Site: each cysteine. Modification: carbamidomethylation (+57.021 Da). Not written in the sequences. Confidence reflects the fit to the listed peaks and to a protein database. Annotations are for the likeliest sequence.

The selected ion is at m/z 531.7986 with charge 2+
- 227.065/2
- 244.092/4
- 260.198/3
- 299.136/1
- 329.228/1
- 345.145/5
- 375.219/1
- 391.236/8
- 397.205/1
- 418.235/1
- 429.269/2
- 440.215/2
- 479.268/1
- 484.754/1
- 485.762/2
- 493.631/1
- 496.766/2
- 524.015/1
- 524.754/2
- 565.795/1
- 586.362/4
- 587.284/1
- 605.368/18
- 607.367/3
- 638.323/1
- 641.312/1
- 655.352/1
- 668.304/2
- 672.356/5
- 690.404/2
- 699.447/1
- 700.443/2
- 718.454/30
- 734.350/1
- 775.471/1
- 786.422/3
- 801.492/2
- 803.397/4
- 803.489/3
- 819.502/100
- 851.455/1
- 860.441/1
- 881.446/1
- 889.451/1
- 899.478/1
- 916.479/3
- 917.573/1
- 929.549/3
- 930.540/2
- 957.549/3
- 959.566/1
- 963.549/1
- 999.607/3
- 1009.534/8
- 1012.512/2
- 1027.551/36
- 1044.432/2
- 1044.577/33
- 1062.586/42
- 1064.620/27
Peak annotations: y2 +IK (260.198), y3 +M (391.236), y4 +K(hib) (605.368), y5 +L (718.454), y6 +T (819.502), b2 +DQ (244.092), b3 +T (345.145), b5 +LK(hib) (672.356), b6 +M (803.397), b7 +I (916.479), y6-H2O (801.492), y7-H2O (929.549), y7-NH3 (930.540), b2-NH3 (227.065), b4-H2O (440.215), p (1062.586), int(TLK(hib)) (429.269)
ID: DQTLK(hib)MIK, 0.90
Calculated monoisotopic mass: 1061.5791 Da | Error: +3.4 ppm | Matched intensity: 58% | Bond coverage: 6 of 7 | Protein: 26S proteasome non-ATPase regulatory subunit 1 (Psmd1, Q3TXS7) | Residues: 320-327

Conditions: The sample analysed here came from Mus musculus. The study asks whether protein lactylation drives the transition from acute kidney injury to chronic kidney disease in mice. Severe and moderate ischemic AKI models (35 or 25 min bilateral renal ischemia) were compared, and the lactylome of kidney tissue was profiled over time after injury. Experimental condition: material: kidney. Enzyme used for proteolysis: trypsin. Acquisition instrument: timsTOF Pro. Charge deconvolution was applied to those fragments whose charge was readable.